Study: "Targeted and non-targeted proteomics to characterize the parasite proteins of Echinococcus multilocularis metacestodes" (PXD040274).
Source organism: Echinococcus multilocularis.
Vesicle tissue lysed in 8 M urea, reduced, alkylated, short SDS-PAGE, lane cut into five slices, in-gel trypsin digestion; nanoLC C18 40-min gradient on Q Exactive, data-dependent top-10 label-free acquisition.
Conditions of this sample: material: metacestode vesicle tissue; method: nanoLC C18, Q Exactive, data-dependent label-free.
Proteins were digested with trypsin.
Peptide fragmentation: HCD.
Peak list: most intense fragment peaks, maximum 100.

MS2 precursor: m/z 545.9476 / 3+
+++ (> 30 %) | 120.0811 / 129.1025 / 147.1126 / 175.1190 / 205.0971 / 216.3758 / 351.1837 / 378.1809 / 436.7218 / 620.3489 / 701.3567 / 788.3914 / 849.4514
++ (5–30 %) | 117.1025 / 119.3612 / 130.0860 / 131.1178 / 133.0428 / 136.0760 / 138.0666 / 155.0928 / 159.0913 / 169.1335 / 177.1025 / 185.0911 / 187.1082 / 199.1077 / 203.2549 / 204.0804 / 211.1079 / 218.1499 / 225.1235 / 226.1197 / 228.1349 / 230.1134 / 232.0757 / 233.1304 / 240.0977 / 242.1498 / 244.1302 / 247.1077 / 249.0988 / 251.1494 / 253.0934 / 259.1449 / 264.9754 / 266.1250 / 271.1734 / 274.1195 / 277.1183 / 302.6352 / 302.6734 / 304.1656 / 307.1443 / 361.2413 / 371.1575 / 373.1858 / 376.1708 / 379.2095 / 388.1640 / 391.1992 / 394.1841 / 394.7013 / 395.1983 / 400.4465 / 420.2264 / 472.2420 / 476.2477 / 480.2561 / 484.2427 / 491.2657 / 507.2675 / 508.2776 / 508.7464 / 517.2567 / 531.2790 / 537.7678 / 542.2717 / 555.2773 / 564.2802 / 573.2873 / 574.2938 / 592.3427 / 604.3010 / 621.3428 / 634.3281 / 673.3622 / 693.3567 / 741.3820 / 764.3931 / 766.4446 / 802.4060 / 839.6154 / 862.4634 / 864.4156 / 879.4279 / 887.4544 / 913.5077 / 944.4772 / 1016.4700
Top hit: HQQLLHDATTIC(cam)AK
Est. probability: 99%
Elemental formula: C69H114N22O22S
Mass error: +0.7 ppm
Explained intensity: 32%
Cleavages seen: 11 of 13
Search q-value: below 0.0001
Protein match: A kinase anchor protein 10 mitochondrial (EmuJ_000727850, A0A068YBP4)
Order not shown by the fragments: H1-Q2
Peak annotations:
y1	147.1126
y2	218.1499
y3	378.1809
y4	491.2657
y6	693.3567
y7	764.3931
y8	879.4279
y9	1016.4700
y9^2	508.7464
b2	266.1250
b3	394.1841
b4	507.2675
b5	620.3489
b6^2	379.2095
b7^2	436.7218
b8^2	472.2420
b10^2	573.2873
y1-18	129.1025
y1-17	130.0860
y5-18	574.2938
y13-17^2	741.3820
b2-17	249.0988
b3-18	376.1708
b10-18^2	564.2802
immonium C(cam)	133.0428